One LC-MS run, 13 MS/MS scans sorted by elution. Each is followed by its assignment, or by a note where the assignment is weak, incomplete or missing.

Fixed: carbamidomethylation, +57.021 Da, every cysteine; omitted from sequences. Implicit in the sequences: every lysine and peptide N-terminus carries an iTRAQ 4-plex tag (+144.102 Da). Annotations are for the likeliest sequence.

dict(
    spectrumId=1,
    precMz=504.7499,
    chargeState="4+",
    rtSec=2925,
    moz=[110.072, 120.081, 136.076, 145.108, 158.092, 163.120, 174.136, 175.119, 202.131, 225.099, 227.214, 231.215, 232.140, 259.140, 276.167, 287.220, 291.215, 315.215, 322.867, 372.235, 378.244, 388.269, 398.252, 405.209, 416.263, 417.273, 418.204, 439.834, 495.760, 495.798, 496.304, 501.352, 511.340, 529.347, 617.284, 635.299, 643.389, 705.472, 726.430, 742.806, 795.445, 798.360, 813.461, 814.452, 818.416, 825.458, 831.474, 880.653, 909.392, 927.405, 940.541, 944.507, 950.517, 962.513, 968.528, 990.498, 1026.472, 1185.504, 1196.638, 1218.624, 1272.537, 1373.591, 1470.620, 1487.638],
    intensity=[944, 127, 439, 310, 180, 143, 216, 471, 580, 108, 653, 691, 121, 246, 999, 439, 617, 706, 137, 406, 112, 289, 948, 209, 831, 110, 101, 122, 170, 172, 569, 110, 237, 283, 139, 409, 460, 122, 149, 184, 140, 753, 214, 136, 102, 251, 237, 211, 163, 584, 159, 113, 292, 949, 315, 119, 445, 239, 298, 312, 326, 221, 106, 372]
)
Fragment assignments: no assignments
ID: unassigned

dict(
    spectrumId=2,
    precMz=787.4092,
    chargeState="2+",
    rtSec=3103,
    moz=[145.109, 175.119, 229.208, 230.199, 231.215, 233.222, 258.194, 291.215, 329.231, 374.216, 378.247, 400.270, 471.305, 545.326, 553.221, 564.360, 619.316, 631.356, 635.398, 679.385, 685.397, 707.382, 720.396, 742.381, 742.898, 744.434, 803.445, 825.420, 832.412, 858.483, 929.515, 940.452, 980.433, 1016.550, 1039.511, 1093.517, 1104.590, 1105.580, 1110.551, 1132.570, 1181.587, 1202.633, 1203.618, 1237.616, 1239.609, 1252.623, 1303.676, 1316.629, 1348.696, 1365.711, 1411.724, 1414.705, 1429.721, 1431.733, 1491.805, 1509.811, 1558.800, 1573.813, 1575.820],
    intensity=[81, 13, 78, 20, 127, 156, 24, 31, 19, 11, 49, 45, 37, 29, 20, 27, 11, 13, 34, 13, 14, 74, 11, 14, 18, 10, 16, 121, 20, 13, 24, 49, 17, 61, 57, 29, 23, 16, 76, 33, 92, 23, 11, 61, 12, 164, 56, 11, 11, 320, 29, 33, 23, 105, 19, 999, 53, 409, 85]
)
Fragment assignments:
  1573.81 precursor
  1252.62 y12-64
  1181.59 y11-64
  145.11 intact tag
  1110.55 y10-64
  707.38 b6
  1039.51 y9-64
  378.25 y2
  940.45 y8-64
  400.27 b3
  471.31 b4
  1132.57 b11-64
  291.22 y1
  258.19 b1
  230.20 a1
  329.23 b2
  631.36 y5-18
  679.39 a6
  1316.63 y12
  720.40 y6
ID: LAAAVDM(ox)AAAESK, carrying a sodium ion in place of a proton (+21.982 Da) at an undetermined site
Posterior probability: 40%
Runners-up: none

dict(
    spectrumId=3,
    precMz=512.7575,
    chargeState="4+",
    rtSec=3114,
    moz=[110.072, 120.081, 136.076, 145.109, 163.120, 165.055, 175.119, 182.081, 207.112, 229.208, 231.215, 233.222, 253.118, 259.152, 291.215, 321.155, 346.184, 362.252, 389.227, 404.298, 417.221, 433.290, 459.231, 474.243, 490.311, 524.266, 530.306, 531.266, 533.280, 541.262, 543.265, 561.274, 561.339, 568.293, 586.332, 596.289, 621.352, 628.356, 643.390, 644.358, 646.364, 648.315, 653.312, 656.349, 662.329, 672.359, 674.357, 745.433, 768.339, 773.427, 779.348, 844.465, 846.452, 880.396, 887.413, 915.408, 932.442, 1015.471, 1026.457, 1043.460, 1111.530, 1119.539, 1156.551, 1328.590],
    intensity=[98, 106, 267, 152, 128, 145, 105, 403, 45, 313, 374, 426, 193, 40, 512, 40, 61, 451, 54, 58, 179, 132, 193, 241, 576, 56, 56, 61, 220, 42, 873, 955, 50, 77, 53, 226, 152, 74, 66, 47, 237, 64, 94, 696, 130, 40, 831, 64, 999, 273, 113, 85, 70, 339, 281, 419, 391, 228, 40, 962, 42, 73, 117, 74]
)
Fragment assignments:
  768.34 b6
  1043.46 b8
  490.31 y4
  291.22 y1
  362.25 y2
  915.41 b7
  887.41 a7
  1015.47 a8
  596.29 b4
  459.23 b3
  621.35 y5
  145.11 intact tag
  433.29 y3
  1156.55 b9
  120.08 F immonium
  110.07 H immonium
  653.31 b5
  568.29 a4
  1328.59 b11
  389.23 y7^2
  259.15 b1
ID: NAEHGDFQIN(deam)GVMGAAK
Posterior probability: 90%
Runners-up: none
Elemental formula: C82[13C]6H138N24[15N]2O28S
Error: -1.3 ppm

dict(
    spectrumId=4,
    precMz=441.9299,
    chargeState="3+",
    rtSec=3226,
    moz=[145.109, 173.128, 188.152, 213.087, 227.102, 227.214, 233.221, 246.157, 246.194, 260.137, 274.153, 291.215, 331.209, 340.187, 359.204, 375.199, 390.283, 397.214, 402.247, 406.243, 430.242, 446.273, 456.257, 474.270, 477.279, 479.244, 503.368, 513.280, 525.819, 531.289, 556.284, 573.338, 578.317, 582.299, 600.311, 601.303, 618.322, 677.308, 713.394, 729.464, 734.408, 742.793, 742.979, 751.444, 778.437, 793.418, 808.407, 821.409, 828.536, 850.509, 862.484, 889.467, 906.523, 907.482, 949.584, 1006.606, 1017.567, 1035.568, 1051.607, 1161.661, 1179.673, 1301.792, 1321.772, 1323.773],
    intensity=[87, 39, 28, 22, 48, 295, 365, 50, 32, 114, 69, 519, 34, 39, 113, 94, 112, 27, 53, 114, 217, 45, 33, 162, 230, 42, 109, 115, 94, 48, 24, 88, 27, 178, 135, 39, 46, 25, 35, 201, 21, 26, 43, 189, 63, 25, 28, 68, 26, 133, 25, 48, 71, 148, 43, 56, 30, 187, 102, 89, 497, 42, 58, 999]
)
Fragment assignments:
  1323.77 precursor
  291.22 y1
  751.44 y5
  474.27 b3
  850.51 y6
  390.28 y2
  503.37 y3
  525.82 y8^2
  375.20 b2
  573.34 b4
  145.11 intact tag
  274.15 b1
  821.41 b6
  246.16 a1
  446.27 a3
  949.58 y7
  456.26 b3-18
  793.42 a6
ID: ETVVPELVK with a sodium ion in place of a proton (+21.982 Da); the site is not settled
Posterior probability: 90%
Runners-up: none

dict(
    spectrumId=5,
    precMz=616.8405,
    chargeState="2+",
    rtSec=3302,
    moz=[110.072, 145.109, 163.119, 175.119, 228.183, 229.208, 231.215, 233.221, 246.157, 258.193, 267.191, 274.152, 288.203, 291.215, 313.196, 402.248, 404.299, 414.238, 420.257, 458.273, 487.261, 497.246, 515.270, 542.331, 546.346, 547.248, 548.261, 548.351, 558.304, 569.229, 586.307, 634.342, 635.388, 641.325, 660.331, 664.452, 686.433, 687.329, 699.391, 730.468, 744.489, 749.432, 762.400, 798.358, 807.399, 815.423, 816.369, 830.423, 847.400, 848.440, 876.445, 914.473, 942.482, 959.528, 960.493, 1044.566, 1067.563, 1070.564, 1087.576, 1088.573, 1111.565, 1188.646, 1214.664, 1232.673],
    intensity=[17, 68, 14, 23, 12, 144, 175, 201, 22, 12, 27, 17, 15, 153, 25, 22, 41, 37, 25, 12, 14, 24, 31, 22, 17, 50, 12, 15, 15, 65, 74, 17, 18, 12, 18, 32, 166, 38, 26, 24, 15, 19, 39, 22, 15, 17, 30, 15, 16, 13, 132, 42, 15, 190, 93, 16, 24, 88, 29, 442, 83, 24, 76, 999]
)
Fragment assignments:
  1232.67 precursor
  959.53 y7
  291.22 y1
  145.11 intact tag
  569.23 b4
  404.30 y2
  664.45 y4
  246.16 a1
  274.15 b1
ID: EGTDLFLK, carrying a sodium ion in place of a proton (+21.982 Da) at an undetermined site
Posterior probability: 40%
Runners-up: none

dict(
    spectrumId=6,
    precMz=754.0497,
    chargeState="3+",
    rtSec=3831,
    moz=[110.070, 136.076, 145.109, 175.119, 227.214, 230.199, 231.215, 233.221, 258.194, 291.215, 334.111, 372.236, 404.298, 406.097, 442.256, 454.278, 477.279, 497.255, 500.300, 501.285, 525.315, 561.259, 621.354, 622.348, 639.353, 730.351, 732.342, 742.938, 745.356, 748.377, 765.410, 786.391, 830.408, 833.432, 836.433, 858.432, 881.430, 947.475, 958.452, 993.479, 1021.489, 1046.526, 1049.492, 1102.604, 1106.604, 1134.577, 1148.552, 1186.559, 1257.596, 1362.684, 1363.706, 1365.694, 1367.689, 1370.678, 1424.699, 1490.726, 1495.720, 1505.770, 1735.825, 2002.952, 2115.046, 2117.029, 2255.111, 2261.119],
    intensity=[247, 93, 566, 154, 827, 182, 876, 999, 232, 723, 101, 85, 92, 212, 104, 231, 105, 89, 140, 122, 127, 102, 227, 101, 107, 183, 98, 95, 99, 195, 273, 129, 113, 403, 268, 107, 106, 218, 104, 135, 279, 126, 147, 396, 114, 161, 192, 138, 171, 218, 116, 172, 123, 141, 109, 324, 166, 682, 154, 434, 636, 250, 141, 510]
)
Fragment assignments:
  291.22 y1
  145.11 intact tag
  2002.95 y16
  1490.73 b12
  765.41 b6
  110.07 H immonium
  258.19 b1
  454.28 y2
  1362.68 b11
  748.38 y11^2
  1148.55 y8
  230.20 a1
  1495.72 y11
  1735.83 b14
  1049.49 y7
  500.30 b4
  993.48 y16-17^2
  525.32 y3
  1424.70 y10
  639.35 y4
  881.43 y6-17
  136.08 Y immonium
  372.24 b3
ID: LGGQHQAYIVEQMNAYK and a sodium ion in place of a proton (+21.982 Da), position not fixed by the fragments
Posterior probability: 90%
Runners-up: none

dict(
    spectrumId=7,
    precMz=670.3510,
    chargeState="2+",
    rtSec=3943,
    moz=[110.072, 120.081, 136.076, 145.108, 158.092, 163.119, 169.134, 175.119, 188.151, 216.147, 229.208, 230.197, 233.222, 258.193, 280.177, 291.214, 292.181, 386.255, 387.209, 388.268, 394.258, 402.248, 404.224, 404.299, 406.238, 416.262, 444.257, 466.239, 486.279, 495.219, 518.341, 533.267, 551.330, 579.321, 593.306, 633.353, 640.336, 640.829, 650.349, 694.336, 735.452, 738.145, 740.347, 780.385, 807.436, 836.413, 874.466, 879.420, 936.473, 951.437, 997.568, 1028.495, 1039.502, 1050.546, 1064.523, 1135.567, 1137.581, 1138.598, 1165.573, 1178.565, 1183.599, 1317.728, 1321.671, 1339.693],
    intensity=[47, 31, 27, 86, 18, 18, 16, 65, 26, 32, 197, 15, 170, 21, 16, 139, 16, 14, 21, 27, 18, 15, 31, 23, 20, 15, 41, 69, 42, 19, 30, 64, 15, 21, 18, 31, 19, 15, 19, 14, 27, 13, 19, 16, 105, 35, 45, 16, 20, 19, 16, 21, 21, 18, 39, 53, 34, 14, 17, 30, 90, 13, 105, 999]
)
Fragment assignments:
  1339.69 precursor
  807.44 b6
  145.11 intact tag
  466.24 b3
  175.12 y1
  533.27 y5
  874.47 y8
  1137.58 a10
  216.15 b1
  404.22 y4
  188.15 a1
  579.32 b4
  936.47 b7
  158.09 y1-17
  1165.57 b10
  551.33 a4
ID: AIDLIDEAASR with a sodium ion in place of a proton (+21.982 Da); the site is not settled
Posterior probability: 90%
Runners-up: none

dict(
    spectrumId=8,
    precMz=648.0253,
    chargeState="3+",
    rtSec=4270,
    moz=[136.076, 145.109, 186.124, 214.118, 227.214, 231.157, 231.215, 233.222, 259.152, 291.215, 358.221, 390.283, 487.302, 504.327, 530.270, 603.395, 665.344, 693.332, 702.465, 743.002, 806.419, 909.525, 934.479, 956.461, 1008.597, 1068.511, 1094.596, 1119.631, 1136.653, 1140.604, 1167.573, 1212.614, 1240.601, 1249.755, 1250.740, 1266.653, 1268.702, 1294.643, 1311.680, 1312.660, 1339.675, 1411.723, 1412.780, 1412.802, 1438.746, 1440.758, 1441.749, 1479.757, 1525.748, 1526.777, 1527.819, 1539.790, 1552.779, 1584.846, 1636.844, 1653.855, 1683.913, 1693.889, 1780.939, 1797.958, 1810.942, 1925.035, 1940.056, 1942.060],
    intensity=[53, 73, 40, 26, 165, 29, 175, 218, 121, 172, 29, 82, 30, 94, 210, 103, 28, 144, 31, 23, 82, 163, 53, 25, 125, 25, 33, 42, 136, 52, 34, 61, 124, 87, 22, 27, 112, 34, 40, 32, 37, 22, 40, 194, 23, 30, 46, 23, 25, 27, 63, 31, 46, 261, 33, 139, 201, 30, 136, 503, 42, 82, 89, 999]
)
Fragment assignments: no assignments
ID: no confident match

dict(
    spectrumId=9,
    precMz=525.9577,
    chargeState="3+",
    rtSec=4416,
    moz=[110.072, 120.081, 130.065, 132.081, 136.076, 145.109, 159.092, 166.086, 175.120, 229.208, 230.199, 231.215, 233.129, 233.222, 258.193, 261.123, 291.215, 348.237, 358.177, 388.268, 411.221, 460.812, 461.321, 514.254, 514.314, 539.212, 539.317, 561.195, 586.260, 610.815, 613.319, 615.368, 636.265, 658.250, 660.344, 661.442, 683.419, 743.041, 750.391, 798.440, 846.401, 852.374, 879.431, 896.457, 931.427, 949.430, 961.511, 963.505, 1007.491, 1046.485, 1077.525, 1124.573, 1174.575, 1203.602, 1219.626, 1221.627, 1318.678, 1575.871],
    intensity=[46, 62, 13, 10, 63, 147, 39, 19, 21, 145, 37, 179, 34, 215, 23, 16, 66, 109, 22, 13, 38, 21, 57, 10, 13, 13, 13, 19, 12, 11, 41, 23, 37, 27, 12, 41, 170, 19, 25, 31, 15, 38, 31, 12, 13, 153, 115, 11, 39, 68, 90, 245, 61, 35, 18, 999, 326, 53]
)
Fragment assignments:
  1221.63 y9
  1318.68 y10
  1124.57 y8
  145.11 intact tag
  961.51 y7
  348.24 y2
  291.22 y1
  136.08 Y immonium
  461.32 y3
  1575.87 precursor
  661.44 y5
  230.20 a1
  233.13 internal PY-28
  798.44 y6
  658.25 internal PPYYD(na)
  258.19 b1
  615.37 b4
  358.18 internal PPY
  561.20 internal PYYD(na)
  261.12 internal PY
ID: IPPYYDSLIGK with a sodium ion in place of a proton (+21.982 Da); the site is not settled
Posterior probability: 90%
Runners-up: none

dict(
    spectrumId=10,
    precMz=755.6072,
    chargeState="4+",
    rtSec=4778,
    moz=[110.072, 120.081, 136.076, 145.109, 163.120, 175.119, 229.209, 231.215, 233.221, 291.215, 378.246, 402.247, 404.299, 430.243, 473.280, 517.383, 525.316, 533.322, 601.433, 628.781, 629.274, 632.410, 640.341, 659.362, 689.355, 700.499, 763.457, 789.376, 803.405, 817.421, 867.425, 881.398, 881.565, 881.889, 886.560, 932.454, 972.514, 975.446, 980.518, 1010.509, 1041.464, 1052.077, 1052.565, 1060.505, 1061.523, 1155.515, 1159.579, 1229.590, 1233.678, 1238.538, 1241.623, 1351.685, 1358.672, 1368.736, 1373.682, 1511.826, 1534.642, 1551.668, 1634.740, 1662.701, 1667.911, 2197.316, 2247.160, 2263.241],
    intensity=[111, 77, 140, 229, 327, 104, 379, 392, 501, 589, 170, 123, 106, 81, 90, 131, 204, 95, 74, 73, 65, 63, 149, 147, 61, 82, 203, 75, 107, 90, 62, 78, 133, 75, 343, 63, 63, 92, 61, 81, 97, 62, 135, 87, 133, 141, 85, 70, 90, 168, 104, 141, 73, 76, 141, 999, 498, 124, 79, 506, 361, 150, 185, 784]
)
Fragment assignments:
  291.22 y1
  1662.70 b14
  1534.64 b13
  145.11 intact tag
  525.32 y3
  378.25 y2
  1238.54 b11-18
  640.34 y4
  1155.52 b10
  136.08 Y immonium
  402.25 b3
  110.07 H immonium
  803.41 y5
  1241.62 y10-17
  1041.46 b9
  1060.51 y8
  1159.58 y9
  881.40 b15^2
  120.08 F immonium
  789.38 b7
  628.78 b11^2
  932.45 y6
ID: GTVNSADHDNTYDQVVVGAEYDFSK
Posterior probability: 55%
Runners-up: GTVDSANHDNTYDQVVVGAEYDFSK (confidence 30%)
More than one peptide fits the precursor and some of the fragments.

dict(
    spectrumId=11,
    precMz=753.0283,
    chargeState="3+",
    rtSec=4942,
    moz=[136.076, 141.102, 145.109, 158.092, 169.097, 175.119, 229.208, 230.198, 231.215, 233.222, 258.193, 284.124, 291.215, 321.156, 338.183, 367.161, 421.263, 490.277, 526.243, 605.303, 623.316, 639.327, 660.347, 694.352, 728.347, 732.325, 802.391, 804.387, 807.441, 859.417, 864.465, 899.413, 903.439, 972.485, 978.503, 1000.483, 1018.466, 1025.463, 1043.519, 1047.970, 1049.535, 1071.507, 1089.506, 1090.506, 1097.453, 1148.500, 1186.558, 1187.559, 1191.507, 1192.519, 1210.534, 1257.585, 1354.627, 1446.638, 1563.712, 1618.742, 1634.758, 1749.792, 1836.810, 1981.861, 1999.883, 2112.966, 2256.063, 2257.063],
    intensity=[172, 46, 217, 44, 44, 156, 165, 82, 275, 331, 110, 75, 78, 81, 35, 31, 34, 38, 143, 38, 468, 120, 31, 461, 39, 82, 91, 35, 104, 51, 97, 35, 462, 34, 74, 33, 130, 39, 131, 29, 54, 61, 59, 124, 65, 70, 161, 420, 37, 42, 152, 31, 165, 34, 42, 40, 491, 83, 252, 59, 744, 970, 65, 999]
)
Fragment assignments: no assignments
ID: unidentified

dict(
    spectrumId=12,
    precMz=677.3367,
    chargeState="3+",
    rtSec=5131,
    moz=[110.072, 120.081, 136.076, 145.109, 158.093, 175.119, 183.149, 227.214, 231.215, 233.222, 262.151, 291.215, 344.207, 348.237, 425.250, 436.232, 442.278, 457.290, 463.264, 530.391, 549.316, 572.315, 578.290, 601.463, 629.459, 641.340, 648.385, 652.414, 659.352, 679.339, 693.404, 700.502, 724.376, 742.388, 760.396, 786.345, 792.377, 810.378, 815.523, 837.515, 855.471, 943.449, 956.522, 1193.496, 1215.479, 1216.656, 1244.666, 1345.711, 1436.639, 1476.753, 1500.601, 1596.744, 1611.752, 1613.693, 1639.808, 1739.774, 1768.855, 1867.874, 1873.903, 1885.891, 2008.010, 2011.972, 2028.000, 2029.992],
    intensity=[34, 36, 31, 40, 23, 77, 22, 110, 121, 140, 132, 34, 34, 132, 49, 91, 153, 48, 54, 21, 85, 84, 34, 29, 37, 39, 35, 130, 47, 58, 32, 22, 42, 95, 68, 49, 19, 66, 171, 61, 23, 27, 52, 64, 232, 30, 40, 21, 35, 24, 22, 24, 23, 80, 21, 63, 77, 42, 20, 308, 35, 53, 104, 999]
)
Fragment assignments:
  2029.99 precursor
  262.15 y2
  1613.69 y13
  175.12 y1
  1768.86 b12
  1193.50 y9
  786.35 y6
  1244.67 b8
  145.11 intact tag
  629.46 b3
  120.08 F immonium
  136.08 Y immonium
  1216.66 a8
  601.46 a3
  1476.75 b10
  158.09 y1-17
  700.50 b4
  1500.60 y12
  1639.81 b11
  530.39 b2
  1345.71 b9
ID: KLVADMFETMYESR with a sodium ion in place of a proton (+21.982 Da) (unlocalised)
Posterior probability: 90%
Runners-up: none

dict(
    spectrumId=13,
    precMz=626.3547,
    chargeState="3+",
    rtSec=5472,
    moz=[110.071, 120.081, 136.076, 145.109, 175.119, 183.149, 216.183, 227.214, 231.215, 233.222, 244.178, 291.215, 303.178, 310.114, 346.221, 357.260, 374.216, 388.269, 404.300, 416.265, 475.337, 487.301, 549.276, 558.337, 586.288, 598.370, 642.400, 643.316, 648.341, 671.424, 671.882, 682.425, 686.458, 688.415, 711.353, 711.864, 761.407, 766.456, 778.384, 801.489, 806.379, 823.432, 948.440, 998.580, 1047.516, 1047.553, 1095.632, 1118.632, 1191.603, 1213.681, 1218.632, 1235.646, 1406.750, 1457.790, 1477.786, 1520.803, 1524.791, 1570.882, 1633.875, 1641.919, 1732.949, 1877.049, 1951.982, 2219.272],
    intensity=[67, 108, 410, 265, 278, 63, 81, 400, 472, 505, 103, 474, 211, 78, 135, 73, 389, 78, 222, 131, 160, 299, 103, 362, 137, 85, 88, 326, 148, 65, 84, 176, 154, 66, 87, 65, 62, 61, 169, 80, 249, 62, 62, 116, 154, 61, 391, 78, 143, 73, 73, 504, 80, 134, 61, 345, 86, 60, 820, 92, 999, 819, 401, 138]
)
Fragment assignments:
  1633.88 y15
  1877.05 precursor
  1235.65 y11
  1520.80 y14
  175.12 y1
  145.11 intact tag
  686.46 y6
  1191.60 b10
  244.18 b1
  642.40 b5
  711.35 y13^2
  216.18 a1
  801.49 y7
  357.26 b2
  1218.63 y11-17
ID: VLVGEPSVEDTIAILR and a sodium ion in place of a proton (+21.982 Da), position not fixed by the fragments
Posterior probability: 40%
Runners-up: none

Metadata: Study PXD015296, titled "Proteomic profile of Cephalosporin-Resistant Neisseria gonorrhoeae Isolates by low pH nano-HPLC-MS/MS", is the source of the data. Species: Neisseria gonorrhoeae. The study compares the whole-cell proteomes of three extended-spectrum cephalosporin-resistant Neisseria gonorrhoeae clinical isolates with the susceptible reference strain ATCC 49226 to explore resistance mechanisms. All four strains were labelled with iTRAQ 4plex, mixed, and fractionated by high-pH reversed-phase chromatography before low-pH nano-LC-MS/MS. Cells grown 20 h on GC agar, lysed in urea/SDS with sonication, reduced, alkylated, acetone-precipitated, trypsin-digested, iTRAQ 4plex labelled and pooled; high-pH RP fractionation into 12 fractions; nano-LC C18 on Q Exactive. Sample conditions: material: cells; medium: GC agar; time: 20 h growth; extract: whole-cell lysate, tryptic peptides; itraq channels: reference strain ATCC 49226 (114) and three cephalosporin-resistant clinical isolates (115, 116, 117). The peptides result from digestion with trypsin. Mass spectrometer: Q Exactive.